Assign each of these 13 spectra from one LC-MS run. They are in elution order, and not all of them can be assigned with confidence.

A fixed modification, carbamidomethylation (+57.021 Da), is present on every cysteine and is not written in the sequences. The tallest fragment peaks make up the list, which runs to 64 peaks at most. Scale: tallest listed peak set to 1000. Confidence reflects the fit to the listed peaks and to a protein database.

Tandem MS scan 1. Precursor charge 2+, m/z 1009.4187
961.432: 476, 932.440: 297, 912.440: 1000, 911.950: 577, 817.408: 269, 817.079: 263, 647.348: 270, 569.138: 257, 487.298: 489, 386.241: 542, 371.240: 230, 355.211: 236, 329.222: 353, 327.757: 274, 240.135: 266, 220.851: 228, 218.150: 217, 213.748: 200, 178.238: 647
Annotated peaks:
218.150	y2
386.241	y4
371.240	b3
Leading candidate: TLRAPS(+79.97)ESS(+79.97)DDQGQPAAK, probability 20%; else TLRAPSES(+79.97)S(+79.97)DDQGQPAAK, probability 20%; else TLRAPS(+79.97)ES(+79.97)SDDQGQPAAK, probability 15%

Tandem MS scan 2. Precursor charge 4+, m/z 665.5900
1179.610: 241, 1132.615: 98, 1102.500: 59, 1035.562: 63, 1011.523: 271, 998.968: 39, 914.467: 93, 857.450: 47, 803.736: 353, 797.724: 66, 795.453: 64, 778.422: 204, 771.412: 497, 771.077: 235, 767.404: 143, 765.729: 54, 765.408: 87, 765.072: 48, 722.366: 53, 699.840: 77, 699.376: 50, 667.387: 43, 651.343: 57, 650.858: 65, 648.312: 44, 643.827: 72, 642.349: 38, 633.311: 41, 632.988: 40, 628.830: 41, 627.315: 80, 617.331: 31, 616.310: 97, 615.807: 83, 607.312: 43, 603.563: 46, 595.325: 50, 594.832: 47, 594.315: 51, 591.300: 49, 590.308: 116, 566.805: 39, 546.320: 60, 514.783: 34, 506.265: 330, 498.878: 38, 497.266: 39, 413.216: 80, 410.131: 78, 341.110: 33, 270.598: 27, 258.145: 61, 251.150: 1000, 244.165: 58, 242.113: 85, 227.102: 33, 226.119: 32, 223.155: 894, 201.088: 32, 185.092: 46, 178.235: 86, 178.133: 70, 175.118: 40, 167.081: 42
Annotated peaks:
413.216	y3
699.376	y6
857.450	y8
914.467	y9
1011.523	y10
506.265	y10(2+)
1179.610	y12
590.308	y12(2+)
767.404	y15(2+)
803.736	y23(3+)
251.150	b2
258.145	y2-18
1035.562	y20-98(2+)
771.412	b8-18
514.783	b10-98(2+)
223.155	a2
167.081	SP-18 internal
185.092	SP internal
226.119	APG internal
227.102	PE internal
242.113	PGS internal
Leading candidate: HLPGSPSIRT(+79.97)PEKPAPGSATGKHEK, probability 35%; else HLPGS(+79.97)PSIRTPEKPAPGSATGKHEK, probability 30%; else HLPGSPS(+79.97)IRTPEKPAPGSATGKHEK, probability 20%

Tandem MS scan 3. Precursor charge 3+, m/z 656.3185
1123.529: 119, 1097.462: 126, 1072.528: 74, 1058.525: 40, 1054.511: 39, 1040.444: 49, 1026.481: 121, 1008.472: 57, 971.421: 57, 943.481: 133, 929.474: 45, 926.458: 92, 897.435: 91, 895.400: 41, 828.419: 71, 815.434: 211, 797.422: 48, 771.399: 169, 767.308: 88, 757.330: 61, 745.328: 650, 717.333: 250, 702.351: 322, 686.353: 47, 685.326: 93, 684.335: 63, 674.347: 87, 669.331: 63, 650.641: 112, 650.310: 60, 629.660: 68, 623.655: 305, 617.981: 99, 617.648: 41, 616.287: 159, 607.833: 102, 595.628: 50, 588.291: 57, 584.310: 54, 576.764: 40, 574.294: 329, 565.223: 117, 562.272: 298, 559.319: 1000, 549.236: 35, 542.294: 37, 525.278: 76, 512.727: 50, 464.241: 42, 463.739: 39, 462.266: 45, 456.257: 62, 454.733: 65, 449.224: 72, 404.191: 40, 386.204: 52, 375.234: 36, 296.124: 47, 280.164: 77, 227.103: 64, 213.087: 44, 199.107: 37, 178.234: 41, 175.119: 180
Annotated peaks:
175.119	y1
404.191	y3
574.294	y5
702.351	y6
815.434	y7
943.481	y8
1072.528	y9
767.308	b6
895.400	b7
512.727	b8(2+)
576.764	b9(2+)
684.335	y6-18
685.326	y6-17
669.331	b6-98
797.422	b7-98
926.458	b8-98
463.739	b8-98(2+)
1054.511	b9-98
584.310	b10-98(2+)
717.333	b12-17(2+)
623.655	precursor-98(3+)
650.310	precursor-18(3+)
650.641	precursor-17(3+)
386.204	KEQ internal
464.241	b8-98(2+) M+1
Leading candidate: LSRS(+79.97)NEKEQLQGLNDR, probability 55%; else LS(+79.97)RSNEKEQLQGLNDR, probability 45%

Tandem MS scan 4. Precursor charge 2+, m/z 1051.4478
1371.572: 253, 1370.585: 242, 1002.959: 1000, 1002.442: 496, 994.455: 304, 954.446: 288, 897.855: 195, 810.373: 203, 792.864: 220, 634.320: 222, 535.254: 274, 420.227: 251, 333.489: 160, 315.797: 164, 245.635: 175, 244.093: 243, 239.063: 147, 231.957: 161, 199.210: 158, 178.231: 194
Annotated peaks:
420.227	y3
535.254	y4
634.320	y5
1370.585	b12-98
792.864	b14-98(2+)
1002.442	precursor-98(2+)
Leading candidate: S(+79.97)TVASCMHRQETVDCLK, probability 25%; else STVAS(+79.97)CMHRQETVDCLK, probability 15%; else ST(+79.97)VASCMHRQETVDCLK, probability 10%

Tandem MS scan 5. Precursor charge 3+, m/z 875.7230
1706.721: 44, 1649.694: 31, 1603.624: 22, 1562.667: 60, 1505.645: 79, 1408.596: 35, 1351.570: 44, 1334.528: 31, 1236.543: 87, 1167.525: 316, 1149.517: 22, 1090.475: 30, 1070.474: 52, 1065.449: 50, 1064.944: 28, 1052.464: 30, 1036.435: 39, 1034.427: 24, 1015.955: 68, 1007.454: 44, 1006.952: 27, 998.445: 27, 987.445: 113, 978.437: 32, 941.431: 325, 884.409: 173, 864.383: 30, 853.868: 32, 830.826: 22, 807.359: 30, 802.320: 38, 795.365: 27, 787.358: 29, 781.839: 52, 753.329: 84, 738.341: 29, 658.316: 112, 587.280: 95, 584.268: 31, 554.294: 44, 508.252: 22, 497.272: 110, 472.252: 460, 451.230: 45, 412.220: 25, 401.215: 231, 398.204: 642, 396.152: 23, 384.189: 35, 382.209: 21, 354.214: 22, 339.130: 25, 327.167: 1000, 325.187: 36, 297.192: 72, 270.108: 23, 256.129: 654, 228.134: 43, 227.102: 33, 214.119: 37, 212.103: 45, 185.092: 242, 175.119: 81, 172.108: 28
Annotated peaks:
175.119	y1
401.215	y3
472.252	y4
587.280	y5
658.316	y6
787.358	y7
884.409	y8
941.431	y9
1070.474	y10
1167.525	y11
584.268	y11(2+)
1334.528	y12
1603.624	y15
802.320	y15(2+)
830.826	y16(2+)
1036.435	y21(2+)
1064.944	y22(2+)
185.092	b2
256.129	b3
327.167	b4
398.204	b5
497.272	b6
554.294	b7
384.189	y3-17
1052.464	y10-18
1149.517	y11-18
1236.543	y12-98
1351.570	y13-98
1408.596	y14-98
1505.645	y15-98
753.329	y15-98(2+)
1562.667	y16-98
781.839	y16-98(2+)
1649.694	y17-98
1706.721	y18-98
853.868	y18-98(2+)
987.445	y21-98(2+)
1015.955	y22-98(2+)
228.134	a3
212.103	GPG internal
214.119	AAA internal
227.102	PE internal
270.108	PGD internal
325.187	AVGP internal
412.220	PGLGS internal
1065.449	y22(2+) M+1
Leading candidate: (+42.01)-AAAAAVGPGLGSGPGDS(+79.97)PEGPEADAPER, probability 99%

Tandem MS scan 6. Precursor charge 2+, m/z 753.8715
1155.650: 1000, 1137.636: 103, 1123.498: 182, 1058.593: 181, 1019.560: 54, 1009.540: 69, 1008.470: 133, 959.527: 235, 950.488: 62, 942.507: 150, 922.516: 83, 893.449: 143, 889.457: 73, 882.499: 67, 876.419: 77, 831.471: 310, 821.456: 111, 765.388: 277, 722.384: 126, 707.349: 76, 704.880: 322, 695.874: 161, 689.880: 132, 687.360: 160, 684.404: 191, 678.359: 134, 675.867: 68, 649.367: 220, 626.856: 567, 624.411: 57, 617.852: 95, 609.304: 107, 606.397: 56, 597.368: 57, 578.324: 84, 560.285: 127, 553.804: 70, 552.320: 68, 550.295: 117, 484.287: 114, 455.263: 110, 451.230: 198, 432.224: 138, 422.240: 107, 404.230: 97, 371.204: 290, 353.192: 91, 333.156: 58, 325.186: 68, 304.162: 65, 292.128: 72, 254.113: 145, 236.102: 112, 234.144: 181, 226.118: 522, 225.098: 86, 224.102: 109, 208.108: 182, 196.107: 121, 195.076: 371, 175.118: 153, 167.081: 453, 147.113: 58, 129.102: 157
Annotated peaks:
147.113	y1
234.144	y2
371.204	y3
484.287	y4
597.368	y5
684.404	y6
831.471	y7
959.527	y8
1058.593	y9
1155.650	y10
578.324	y10(2+)
626.856	y11(2+)
129.102	y1-18
353.192	y3-18
942.507	y8-17
1137.636	y10-18
617.852	y11-18(2+)
254.113	b3-98
704.880	precursor-98(2+)
225.098	HS internal
325.186	PVQ internal
422.240	PPVQ internal
Leading candidate: SS(+79.97)PPVQFSLLHSK, probability 90%; else S(+79.97)SPPVQFSLLHSK, probability 10%

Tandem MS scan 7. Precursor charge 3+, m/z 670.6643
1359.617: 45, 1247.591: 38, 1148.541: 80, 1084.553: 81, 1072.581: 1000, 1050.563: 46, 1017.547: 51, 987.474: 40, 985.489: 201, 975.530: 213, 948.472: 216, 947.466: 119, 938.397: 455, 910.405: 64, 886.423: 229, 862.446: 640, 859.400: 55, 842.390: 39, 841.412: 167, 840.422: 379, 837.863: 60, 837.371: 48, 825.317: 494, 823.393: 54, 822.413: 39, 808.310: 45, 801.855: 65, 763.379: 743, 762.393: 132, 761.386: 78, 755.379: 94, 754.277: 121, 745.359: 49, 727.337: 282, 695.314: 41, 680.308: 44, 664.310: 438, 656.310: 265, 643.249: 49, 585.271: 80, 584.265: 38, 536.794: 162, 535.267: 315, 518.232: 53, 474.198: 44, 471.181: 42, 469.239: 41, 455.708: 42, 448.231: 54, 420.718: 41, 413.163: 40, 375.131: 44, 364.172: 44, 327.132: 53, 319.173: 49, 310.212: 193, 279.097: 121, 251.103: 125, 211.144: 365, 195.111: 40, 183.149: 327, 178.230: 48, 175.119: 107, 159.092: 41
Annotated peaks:
175.119	y1
448.231	y3
535.267	y4
664.310	y5
763.379	y6
862.446	y7
975.530	y8
1072.581	y9
536.794	y9(2+)
754.277	b6
825.317	b7
413.163	b7(2+)
938.397	b8
518.232	b9(2+)
1148.541	b10
1247.591	b11
745.359	y6-18
656.310	b6-98
727.337	b7-98
364.172	b7-98(2+)
840.422	b8-98
420.718	b8-98(2+)
469.239	b9-98(2+)
1050.563	b10-98
910.405	a8
183.149	IP-28 internal
211.144	IP internal
310.212	PLV internal
Leading candidate: KQDS(+79.97)SQAIPLVVESCIR, probability 65%; else KQDSS(+79.97)QAIPLVVESCIR, probability 35%
Probably mixed in: EKQPDNFFAGGEDCVVMVAHESGR (4+), giving y3 319.173, y5 585.271, y7 755.379, b7 859.400, y8 886.423, y9 985.489, y10 1084.553, y12 1359.617

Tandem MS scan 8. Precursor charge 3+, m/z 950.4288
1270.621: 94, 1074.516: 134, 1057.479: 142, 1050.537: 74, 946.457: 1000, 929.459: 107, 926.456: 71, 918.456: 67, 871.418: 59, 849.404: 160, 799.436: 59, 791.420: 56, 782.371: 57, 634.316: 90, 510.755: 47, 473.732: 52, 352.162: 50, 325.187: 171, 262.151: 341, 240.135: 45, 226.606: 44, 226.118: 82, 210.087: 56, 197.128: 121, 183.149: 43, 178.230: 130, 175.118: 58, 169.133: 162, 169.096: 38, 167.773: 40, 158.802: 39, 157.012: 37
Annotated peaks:
175.118	y1
262.151	y2
634.316	y6
849.404	y9
946.457	y10
473.732	y10(2+)
1074.516	y11
169.133	PV-28 internal
197.128	PV internal
226.118	QP internal
325.187	PVQ internal
Leading candidate: AS(+79.97)SLNFLNKS(+79.97)VEEPVQPGGTGLSDSR, probability 35%; else ASS(+79.97)LNFLNKS(+79.97)VEEPVQPGGTGLSDSR, probability 30%; else AS(+79.97)S(+79.97)LNFLNKSVEEPVQPGGTGLSDSR, probability 25%

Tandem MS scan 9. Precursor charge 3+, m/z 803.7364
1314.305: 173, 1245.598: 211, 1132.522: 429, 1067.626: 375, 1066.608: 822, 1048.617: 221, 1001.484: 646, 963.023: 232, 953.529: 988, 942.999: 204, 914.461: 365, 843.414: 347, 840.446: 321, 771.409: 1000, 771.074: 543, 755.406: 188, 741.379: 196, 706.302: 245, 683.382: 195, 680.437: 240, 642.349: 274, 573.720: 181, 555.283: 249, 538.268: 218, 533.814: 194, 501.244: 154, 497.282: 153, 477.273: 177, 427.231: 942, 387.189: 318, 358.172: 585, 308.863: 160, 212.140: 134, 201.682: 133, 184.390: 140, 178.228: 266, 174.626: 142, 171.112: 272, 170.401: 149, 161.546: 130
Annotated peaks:
171.112	b2
387.189	b4
741.379	b7
840.446	b8
953.529	b9
477.273	b9(2+)
1066.608	b10
533.814	b10(2+)
942.999	b17(2+)
427.231	y4-98
555.283	y5-98
683.382	y6-98
843.414	y7-98
914.461	y8-98
1001.484	y9-98
501.244	y9-98(2+)
1132.522	y10-98
1245.598	y11-98
963.023	y17-98(2+)
1048.617	b10-18
771.074	precursor-98(3+)
680.437	PKEVLL internal
771.409	precursor-98(3+) M+1
Leading candidate: VATDPKEVLLLMSACKQPS(+79.97)NK, probability 99%

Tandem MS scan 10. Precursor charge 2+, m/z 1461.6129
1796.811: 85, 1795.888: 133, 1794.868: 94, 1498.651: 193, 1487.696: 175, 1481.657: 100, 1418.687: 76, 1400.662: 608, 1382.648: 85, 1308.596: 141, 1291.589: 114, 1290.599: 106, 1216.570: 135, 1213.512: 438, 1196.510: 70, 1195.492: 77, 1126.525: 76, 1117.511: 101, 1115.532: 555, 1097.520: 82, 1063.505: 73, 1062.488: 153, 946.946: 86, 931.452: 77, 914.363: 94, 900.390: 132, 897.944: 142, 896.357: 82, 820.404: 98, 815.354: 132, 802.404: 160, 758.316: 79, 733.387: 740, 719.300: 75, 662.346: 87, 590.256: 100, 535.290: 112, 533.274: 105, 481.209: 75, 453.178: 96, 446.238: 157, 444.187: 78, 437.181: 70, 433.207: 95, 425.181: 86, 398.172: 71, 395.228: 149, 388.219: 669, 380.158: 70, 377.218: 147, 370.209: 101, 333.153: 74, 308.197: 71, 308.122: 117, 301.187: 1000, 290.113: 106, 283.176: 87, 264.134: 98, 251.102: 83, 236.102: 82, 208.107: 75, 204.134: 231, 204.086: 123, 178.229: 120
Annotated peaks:
204.134	y2
301.187	y3
388.219	y4
535.290	y5
733.387	y7
900.390	y8
1213.512	y11
1498.651	y14
946.946	y18(2+)
308.122	b3
719.300	b6
283.176	y3-18
370.209	y4-18
802.404	y8-98
931.452	y9-98
1115.532	y11-98
1195.492	y11-18
1196.510	y11-17
1216.570	y12-98
1400.662	y14-98
1487.696	y15-98
1794.868	y18-98
897.944	y18-98(2+)
290.113	b3-18
453.178	b4-18
758.316	b7-18
251.102	YS internal
308.197	PPL internal
380.158	SYF-18 internal
395.228	PPLS internal
398.172	SYF internal
433.207	PTFS internal
Leading candidate: GYSYFTGSS(+79.97)PPLSPSTPSES(+79.97)PTFSPGK, probability 70%; else GYSYFTGS(+79.97)SPPLSPSTPSES(+79.97)PTFSPGK, probability 25%

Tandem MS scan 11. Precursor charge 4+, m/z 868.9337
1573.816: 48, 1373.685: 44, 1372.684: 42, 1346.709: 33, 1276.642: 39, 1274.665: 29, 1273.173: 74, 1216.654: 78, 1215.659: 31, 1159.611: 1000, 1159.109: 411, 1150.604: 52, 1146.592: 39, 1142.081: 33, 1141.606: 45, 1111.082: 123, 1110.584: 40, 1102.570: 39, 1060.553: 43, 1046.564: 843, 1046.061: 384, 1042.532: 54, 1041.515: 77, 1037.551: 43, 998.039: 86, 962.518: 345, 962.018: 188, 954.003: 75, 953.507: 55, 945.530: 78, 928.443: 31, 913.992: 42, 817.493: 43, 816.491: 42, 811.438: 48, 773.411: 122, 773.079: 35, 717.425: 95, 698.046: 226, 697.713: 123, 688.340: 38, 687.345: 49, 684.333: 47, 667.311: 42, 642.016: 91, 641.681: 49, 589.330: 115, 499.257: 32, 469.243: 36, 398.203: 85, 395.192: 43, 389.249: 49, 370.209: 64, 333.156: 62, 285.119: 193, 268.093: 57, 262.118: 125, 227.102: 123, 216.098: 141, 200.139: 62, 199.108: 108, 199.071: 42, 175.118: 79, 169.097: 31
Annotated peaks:
175.118	y1
389.249	y3
589.330	y5
717.425	y6
816.491	y7
945.530	y8
1060.553	y9
962.018	y17(2+)
641.681	y17(3+)
1046.061	y19(2+)
697.713	y19(3+)
1110.584	y20(2+)
1159.109	y21(2+)
773.079	y21(3+)
1215.659	y22(2+)
773.411	y28(4+)
216.098	b2
953.507	y17-17(2+)
1037.551	y19-17(2+)
1150.604	y21-17(2+)
199.071	b2-17
285.119	b3-98
398.203	b4-98
499.257	b5-98
684.333	b7-98
333.156	NAF internal
395.192	PEPA internal
642.016	y17(3+) M+1
698.046	y19(3+) M+1
817.493	y7 M+1
954.003	y17-17(2+) M+1
962.518	y17(2+) M+1
1046.564	y19(2+) M+1
1159.611	y21(2+) M+1
Leading candidate: SQS(+79.97)LTNAFNLPEPAPPRPSLSQDEVKAETIR, probability 85%; else SQSLT(+79.97)NAFNLPEPAPPRPSLSQDEVKAETIR, probability 15%

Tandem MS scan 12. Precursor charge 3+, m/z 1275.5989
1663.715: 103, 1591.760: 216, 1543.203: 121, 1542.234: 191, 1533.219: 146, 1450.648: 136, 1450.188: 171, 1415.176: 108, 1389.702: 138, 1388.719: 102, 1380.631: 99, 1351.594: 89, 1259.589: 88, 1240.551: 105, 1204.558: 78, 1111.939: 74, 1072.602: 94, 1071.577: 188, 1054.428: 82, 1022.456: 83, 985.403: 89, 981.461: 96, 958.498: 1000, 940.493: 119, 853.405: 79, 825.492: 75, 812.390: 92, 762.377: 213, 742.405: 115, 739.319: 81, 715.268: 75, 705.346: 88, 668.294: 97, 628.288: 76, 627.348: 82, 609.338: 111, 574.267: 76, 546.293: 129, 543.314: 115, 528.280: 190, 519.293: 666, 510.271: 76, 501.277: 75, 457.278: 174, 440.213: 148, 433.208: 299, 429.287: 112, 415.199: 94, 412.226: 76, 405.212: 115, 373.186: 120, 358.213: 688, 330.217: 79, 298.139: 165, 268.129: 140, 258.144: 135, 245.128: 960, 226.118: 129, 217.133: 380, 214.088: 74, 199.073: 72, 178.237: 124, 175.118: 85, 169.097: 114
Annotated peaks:
519.293	y4
705.346	y6
762.377	y7
958.498	y9
1071.577	y10
1388.719	y13
1415.176	y26(2+)
433.208	b4
546.293	b5
742.405	b7
405.212	y3-17
501.277	y4-18
940.493	y9-18
268.129	b3-18
415.199	b4-18
528.280	b5-18
627.348	b6-18
258.144	a3
358.213	PFI internal
373.186	PFQ internal
440.213	PVGGE internal
457.278	PFIV internal
Leading candidate: STPFIVPSS(+79.97)PTEQGGRKDEPMDMSVIPVGGEPFQK, probability 70%; else STPFIVPS(+79.97)SPTEQGGRKDEPMDMSVIPVGGEPFQK, probability 20%

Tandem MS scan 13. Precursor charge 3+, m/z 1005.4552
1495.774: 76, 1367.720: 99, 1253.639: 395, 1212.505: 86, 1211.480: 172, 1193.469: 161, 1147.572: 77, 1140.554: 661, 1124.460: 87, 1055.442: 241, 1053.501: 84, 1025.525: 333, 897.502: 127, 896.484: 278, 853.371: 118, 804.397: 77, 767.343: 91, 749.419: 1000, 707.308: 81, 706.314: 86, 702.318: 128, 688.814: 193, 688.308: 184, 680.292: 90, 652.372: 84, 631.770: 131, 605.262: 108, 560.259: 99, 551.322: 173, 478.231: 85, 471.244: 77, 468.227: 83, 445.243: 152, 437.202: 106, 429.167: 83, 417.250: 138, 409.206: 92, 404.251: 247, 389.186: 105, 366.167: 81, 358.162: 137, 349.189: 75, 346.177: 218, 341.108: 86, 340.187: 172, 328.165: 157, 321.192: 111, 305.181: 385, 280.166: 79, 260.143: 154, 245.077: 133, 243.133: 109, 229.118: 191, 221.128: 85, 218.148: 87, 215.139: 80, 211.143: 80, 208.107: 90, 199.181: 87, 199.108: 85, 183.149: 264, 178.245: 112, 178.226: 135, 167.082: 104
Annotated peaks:
218.148	y2
305.181	y3
404.251	y4
551.322	y5
652.372	y6
749.419	y7
896.484	y8
1025.525	y9
1140.554	y10
1253.639	y11
1495.774	y13
260.143	b2
389.186	b3
605.262	b5
706.314	b6
853.371	b7
1055.442	b9
688.308	b6-18
1124.460	b10-18
1211.480	b11-98
183.149	PI-28 internal
199.108	PT internal
211.143	PI internal
215.139	IE-28 internal
229.118	ID internal
243.133	IE internal
245.077	DE internal
328.165	FPT-18 internal
340.187	PIE internal
346.177	FPT internal
358.162	IDE internal
445.243	PTFV internal
471.244	EIID internal
Leading candidate: MKESETFSDSS(+79.97)PIEIIDEFPTFVSAK, probability 60%; else MKESETFSDS(+79.97)SPIEIIDEFPTFVSAK, probability 25%

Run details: Material from Mus musculus was analysed. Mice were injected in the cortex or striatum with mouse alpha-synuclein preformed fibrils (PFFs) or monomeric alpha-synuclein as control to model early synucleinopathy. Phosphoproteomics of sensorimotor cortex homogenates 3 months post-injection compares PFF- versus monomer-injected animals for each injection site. Experimental condition: strain: C57; material: sensorimotor cortex homogenate; treatment: alpha-synuclein preformed fibrils; time: 3 months post-injection; extract: phosphopeptide enrichment (PolyMAC). Proteolytic enzyme: trypsin. Mass spectrometer: Orbitrap Fusion Lumos. Fragmentation method: HCD.